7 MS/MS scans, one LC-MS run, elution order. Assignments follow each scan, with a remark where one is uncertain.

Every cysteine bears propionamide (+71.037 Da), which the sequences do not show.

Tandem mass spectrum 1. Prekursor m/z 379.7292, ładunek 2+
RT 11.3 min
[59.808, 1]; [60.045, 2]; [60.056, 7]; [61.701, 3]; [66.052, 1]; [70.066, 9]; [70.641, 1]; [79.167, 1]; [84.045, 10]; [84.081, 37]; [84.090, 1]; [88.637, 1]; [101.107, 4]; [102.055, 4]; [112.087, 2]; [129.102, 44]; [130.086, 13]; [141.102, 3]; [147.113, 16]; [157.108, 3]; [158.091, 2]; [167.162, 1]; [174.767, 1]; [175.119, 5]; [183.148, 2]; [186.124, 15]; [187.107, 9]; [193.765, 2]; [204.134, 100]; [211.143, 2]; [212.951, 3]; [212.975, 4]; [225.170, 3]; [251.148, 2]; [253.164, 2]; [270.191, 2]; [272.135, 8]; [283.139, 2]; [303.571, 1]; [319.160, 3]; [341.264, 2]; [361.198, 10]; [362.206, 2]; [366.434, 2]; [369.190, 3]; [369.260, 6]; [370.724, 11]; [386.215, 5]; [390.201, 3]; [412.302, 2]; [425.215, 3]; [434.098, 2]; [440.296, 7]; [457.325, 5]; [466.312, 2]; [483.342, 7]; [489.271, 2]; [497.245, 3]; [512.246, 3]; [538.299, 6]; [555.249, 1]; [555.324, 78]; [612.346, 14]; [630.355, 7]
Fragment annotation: 147.11 y1 +K; 204.13 y2 +G; 319.16 y3 +N(deam); 390.20 y4 +A; 489.27 y5 +V; 270.19 b2 +RI; 369.26 b3 +V; 440.30 b4 +A; 555.32 b5 +N(deam); 612.35 b6 +G; 129.10 y1-H2O; 130.09 y1-NH3; 186.12 y2-H2O; 187.11 y2-NH3; 253.16 b2-NH3; 538.30 b5-NH3; 341.26 a3; 412.30 a4; 370.72 precursor-H2O²⁺; 84.08 Imm-K-NH3; 101.11 Imm-K; 112.09 Imm-R-NH3
Plausible peptides: {"RIVAN(deam)GK": 0.99}
Precursor error: -1.0 ppm; Share of listed intensity explained: 73%; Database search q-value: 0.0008; Measured neutral mass: 757.444 Da; Order not shown by the fragments: R1-I2

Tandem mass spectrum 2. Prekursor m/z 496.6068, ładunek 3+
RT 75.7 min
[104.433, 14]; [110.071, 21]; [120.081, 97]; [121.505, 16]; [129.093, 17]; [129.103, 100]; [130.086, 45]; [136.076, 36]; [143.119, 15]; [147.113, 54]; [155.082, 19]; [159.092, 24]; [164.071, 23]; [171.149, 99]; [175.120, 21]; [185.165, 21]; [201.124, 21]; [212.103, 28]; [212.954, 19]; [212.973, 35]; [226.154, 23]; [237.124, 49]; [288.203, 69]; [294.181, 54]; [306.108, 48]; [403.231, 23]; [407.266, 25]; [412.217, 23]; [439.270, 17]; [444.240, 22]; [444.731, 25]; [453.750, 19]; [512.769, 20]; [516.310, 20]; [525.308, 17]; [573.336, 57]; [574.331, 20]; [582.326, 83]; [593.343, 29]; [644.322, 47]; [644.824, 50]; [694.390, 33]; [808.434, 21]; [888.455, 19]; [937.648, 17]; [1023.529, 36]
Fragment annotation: 147.11 y1 +K; 294.18 y2 +F; 407.27 y3 +L; 593.34 y4 +W; 694.39 y5 +T; 808.43 y6 +N; 226.15 b2 +KP; 412.22 b4 +DA; 525.31 b5 +L; 582.33 b6 +G; 129.10 y1-H2O; 130.09 y1-NH3; 888.46 y7-NH3; 444.24 y7-H2O²⁺; 444.73 y7-NH3²⁺; 120.08 Imm-F; 159.09 Imm-W
Plausible peptides: {"KPDALGPNTWLFK isolated at M+1": 0.99}
Share of listed intensity explained: 44%; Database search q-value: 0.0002; Measured neutral mass: 1486.799 Da (M+1 peak); Order not shown by the fragments: K1-P2, D3-A4

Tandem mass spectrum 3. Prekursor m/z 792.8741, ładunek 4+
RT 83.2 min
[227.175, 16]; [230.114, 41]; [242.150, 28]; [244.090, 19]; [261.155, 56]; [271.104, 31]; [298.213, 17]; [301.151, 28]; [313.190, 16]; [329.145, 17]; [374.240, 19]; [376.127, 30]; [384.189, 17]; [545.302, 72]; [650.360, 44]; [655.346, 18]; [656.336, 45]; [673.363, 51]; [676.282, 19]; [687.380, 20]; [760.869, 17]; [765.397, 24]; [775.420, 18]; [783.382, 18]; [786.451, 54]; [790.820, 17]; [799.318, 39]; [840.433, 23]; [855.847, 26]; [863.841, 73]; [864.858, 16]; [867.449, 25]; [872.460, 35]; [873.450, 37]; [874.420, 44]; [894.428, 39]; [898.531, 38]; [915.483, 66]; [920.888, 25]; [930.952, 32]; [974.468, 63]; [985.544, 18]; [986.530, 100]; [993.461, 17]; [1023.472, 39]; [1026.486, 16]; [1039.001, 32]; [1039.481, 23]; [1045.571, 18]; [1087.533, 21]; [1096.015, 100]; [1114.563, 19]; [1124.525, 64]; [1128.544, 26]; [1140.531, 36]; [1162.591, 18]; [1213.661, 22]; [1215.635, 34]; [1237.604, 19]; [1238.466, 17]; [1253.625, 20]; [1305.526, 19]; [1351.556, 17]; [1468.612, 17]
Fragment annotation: 261.16 y2 +NK; 374.24 y3 +I; 545.30 y5 +GN; 673.36 y6 +Q; 786.45 y7 +I; 915.48 y8 +E; 986.53 y9 +A; 1215.64 y11 +TQ; 376.13 b3 +SNC; 1305.53 b11; 1468.61 b12 +Y; 799.32 b13²⁺ +E; 863.84 b14²⁺ +E; 656.34 y6-NH3; 790.82 b13-NH3²⁺; 301.15 int. TQA; 329.15 int. QAE
Plausible peptides: {"SNCISEEERDAYEELLTQAEIQGNINK isolated at M+1": 0.99}
Share of listed intensity explained: 36%; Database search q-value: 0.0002; Measured neutral mass: 3167.467 Da (M+1 peak); Order not shown by the fragments: S1-C3, I4-A11, T17-Q18, G23-N24, N26-K27

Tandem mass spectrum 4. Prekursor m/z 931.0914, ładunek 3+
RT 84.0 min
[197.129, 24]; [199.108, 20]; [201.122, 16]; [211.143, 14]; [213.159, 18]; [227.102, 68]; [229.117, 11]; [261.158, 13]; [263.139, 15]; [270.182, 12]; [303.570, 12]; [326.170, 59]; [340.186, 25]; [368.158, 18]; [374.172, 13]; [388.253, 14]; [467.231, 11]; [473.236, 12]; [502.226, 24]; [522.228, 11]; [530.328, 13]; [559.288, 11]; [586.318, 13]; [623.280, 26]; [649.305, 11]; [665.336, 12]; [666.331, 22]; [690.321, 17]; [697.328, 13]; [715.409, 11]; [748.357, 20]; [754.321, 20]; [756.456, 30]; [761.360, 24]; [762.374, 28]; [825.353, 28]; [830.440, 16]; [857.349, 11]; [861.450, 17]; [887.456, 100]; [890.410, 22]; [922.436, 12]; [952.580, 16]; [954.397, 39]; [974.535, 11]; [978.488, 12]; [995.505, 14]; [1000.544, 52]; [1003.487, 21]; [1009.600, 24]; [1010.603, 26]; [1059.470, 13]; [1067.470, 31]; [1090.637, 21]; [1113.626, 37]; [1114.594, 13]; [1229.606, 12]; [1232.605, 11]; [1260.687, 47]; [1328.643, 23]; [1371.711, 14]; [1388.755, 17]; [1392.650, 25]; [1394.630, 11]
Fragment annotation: 522.23 y4; 623.28 y5 +T; 754.32 y6 +M; 825.35 y7 +A; 954.40 y8 +E; 1067.47 y9 +I; 1392.65 y12 +PEV; 761.36 y13²⁺ +E; 263.14 b2 +VY; 857.35 b7; 690.32 y6-CH4SO; 1003.49 y9-CH4SO; 1328.64 y12-CH4SO
Plausible peptides: {"VYMDYNATTPLEPEVIEAMTEAM(ox)R isolated at M+1": 0.90}
Share of listed intensity explained: 21%; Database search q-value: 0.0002; Measured neutral mass: 2790.252 Da (M+1 peak); Order not shown by the fragments: V1-Y2, M3-A7, T8-L11, P13-V15, E21-R24

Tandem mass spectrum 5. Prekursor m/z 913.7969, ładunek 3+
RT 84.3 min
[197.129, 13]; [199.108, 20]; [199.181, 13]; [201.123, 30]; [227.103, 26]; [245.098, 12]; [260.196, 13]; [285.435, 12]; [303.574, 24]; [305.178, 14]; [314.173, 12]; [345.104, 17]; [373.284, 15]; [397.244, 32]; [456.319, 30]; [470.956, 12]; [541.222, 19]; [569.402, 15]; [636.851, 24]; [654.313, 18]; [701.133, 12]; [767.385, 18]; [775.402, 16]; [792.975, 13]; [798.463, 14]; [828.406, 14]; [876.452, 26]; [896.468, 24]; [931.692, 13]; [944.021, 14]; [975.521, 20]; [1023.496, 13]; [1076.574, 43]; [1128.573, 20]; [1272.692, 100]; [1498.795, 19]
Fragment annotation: 260.20 y2 +LK; 775.40 y7; 876.45 y8 +T; 975.52 y9 +V; 1076.57 y10 +T; 1272.69 y12 +PV; 636.85 y12²⁺; 1498.80 y14 +PE; 201.12 b2 +VT; 397.24 int. PVTV
Plausible peptides: {"VTLGCLVSSYM(ox)PEPVTVTWNSGALK": 0.90}
Precursor error: +1.1 ppm; Share of listed intensity explained: 43%; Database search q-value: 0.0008; Measured neutral mass: 2738.369 Da; Order not shown by the fragments: V1-T2, L3-M11, P12-E13, P14-V15, W19-A23, L24-K25

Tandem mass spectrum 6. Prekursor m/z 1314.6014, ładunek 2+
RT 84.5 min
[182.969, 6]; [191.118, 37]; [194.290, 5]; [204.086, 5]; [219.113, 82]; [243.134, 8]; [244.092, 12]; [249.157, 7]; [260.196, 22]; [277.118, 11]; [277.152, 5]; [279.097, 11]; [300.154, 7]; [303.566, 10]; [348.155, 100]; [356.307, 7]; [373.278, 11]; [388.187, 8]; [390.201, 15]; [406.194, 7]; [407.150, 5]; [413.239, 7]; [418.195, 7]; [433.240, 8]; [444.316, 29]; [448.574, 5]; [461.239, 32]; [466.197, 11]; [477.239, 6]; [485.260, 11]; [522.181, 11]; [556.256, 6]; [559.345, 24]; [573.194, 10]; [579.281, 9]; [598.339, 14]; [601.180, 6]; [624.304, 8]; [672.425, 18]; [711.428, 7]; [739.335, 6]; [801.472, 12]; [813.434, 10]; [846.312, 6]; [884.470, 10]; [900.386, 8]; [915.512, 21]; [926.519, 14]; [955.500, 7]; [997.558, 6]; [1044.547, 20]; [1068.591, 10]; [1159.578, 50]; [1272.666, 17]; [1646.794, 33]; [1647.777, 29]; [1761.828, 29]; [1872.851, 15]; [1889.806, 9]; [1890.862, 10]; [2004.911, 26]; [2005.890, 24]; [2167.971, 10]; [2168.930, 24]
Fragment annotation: 260.20 y2 +LK; 373.28 y3 +L; 444.32 y4 +A; 559.35 y5 +D; 672.43 y6 +L; 801.47 y7 +E; 915.51 y8 +N; 1044.55 y9 +E; 1159.58 y10 +D; 1272.67 y11 +I; 1646.79 y15; 1761.83 y16 +D; 2004.91 y18 +DQ; 2167.97 y19 +Y; 219.11 b2 +AF; 348.16 b3 +E; 461.24 b4 +L; 624.30 b5 +Y; 739.34 b6 +D; 1872.85 y17-NH3; 191.12 a2; 433.24 a4; 243.13 int. EL; 244.09 int. DQ; 249.16 int. LY-CO; 277.12 int. FE; 277.15 int. LY; 279.10 int. YD; 300.15 int. LDA; 388.19 int. ELY-H2O; 390.20 int. FEL; 406.19 int. ELY; 413.24 int. LDAL; 522.18 int. YDQD
Plausible peptides: {"AFELYDQDGN(-nh3)GYIDENELDALLK": 0.70, "something else": 0.30}
Measured neutral mass: 2627.188 Da

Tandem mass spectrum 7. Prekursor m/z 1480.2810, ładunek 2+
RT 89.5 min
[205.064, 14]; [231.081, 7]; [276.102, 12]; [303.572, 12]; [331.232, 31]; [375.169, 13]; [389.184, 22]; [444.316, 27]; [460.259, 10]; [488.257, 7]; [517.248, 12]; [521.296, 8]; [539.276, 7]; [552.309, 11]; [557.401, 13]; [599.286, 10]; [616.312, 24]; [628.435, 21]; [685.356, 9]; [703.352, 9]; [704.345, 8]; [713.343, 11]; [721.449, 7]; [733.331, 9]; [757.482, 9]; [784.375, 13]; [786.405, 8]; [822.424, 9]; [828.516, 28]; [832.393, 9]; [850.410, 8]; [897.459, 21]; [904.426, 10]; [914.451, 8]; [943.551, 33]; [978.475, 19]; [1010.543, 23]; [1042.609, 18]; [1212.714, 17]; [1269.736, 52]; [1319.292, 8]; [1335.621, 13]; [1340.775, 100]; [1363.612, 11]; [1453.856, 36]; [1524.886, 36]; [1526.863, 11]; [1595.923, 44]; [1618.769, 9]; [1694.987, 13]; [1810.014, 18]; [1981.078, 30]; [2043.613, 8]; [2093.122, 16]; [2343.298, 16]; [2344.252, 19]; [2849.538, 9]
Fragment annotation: 331.23 y3 +ALK; 444.32 y4 +I; 557.40 y5 +L; 628.44 y6 +A; 757.48 y7 +E; 828.52 y8 +A; 943.55 y9 +D; 1042.61 y10 +V; 1212.71 y12 +GL; 1269.74 y13 +G; 1340.78 y14 +A; 1453.86 y15 +I; 1524.89 y16 +A; 1595.92 y17 +A; 1694.99 y18 +V; 1810.01 y19 +D; 1981.08 y21 +GN; 2343.30 y24 +SFQ; 375.17 b4; 488.26 b5 +L; 616.31 b6 +Q; 703.35 b7 +S; 850.41 b8 +F; 978.48 b9 +Q; 1363.61 b13; 1618.77 b16 +AAI; 552.31 b6-CH4SO; 599.29 b6-NH3; 832.39 b8-H2O; 460.26 a5; 205.06 int. GM(ox); 276.10 int. AGM(ox); 389.18 int. M(ox)LQ
Plausible peptides: {"VAGM(ox)LQSFQGNDVAAIAGGLVDAEALIALK isolated at M+1": 0.98}
Share of listed intensity explained: 73%; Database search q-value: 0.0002; Measured neutral mass: 2958.547 Da (M+1 peak); Order not shown by the fragments: V1-M4, G10-N11, G19-L20, A28-K30

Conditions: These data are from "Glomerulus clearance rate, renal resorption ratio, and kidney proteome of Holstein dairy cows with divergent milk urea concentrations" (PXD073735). The sample analysed here came from Bos taurus. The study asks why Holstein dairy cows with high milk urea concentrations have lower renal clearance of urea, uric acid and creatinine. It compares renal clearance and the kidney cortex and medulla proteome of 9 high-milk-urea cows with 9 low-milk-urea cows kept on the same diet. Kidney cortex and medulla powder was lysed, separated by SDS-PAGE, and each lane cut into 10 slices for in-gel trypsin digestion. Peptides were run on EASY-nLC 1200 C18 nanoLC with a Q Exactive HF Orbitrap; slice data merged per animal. Sample conditions: strain: German Holstein; material: kidney cortex and medulla; medium: total mixed ration, 15% crude protein. Digestion enzyme: trypsin. Acquisition instrument: Q Exactive HF.